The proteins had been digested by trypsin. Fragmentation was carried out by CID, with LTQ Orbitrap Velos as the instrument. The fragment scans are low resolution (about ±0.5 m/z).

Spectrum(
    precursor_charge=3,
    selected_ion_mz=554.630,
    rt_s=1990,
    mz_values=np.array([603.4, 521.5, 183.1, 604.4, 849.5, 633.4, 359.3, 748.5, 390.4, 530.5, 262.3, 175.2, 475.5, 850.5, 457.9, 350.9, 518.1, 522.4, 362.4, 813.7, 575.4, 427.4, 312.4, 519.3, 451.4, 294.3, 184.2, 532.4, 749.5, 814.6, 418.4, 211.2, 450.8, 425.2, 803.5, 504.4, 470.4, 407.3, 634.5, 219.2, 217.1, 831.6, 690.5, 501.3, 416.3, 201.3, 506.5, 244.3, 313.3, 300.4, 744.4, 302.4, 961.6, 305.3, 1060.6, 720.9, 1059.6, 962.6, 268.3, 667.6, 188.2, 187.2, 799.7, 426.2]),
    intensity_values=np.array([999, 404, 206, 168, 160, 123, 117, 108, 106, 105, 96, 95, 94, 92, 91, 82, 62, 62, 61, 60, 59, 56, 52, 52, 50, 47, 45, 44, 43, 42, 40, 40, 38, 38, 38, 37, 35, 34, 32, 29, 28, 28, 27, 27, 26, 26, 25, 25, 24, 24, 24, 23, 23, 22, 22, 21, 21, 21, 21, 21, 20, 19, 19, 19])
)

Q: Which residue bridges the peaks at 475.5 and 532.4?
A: A residue mass of 57.0, that of glycine (G), matches the observed gap of 56.9.

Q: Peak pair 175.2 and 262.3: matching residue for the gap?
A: gap=87.1; residue=serine (S); residue mass=87.0

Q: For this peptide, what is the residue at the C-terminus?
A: Arginine (R)

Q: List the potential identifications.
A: (itraq8)-GLGAPLTDDQQSR, probability 0.99

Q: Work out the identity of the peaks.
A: y1 (175.2) | y2-H2O (244.3) | y2 (262.3) | b5++ (350.9) | b1 (362.4) | y3 (390.4) | b7++ (457.9) | b2 (475.5) | y4-NH3 (501.3) | a3 (504.4) | y9-H2O++ (521.5) | y9++ (530.5) | b3 (532.4) | b4 (603.4) | b4 iso1 (604.4) | y5 (633.4) | y5 iso1 (634.5) | y6 (748.5) | y6 iso1 (749.5) | b6 (813.7) | y7 (849.5) | y7 iso1 (850.5) | y9 (1059.6)

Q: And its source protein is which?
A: TRIO and F-actin binding protein (Triobp, A0ABK0LC42, Rattus norvegicus), residues 1660 to 1672 (shared; other genes: 1).

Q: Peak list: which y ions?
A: y1, y2, y3, y5, y6, y7 and y9.